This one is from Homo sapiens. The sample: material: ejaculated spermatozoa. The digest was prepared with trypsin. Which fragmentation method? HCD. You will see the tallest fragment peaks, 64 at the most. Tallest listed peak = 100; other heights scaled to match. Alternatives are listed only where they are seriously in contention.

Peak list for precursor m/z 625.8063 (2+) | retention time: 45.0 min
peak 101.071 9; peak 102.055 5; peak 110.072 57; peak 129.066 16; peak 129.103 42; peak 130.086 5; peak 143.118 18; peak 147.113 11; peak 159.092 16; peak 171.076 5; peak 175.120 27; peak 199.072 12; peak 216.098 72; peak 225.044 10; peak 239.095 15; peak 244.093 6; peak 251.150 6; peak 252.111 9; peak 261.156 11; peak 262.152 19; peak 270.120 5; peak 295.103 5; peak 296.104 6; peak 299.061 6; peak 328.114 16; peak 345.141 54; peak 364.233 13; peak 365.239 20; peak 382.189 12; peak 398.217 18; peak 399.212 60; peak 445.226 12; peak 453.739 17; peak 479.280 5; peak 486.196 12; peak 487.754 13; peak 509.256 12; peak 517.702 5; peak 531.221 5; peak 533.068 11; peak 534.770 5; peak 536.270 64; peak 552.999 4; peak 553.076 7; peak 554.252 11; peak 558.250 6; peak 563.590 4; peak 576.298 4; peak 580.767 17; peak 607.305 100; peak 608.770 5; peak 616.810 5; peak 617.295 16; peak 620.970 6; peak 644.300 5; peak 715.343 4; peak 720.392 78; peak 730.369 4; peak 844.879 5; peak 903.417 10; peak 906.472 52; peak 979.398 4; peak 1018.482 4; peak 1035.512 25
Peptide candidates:
1) TNEWLAHHSR - 99%
Backbone bonds with an ion: 8 of 9 | Order not fixed by the main ion series: T1-N2
Fragment ions: 607.305: y5, 720.392: y6, 216.098: b2, 536.270: y4, 399.212: y3, 110.072: imm H, 345.141: b3, 906.472: y7, 175.120: y1, 1035.512: y8, 262.152: y2, 453.739: y7^2, 617.295: precursor-NH3^2, 328.114: b3-NH3, 159.092: imm W, 199.072: b2-NH3, 509.256: y8-H2O^2, 382.189: y3-NH3, 445.226: y7-NH3^2, 244.093: int. NE, 102.055: imm E, 531.221: b4, 644.300: b5, 1018.482: y8-NH3, 715.343: b6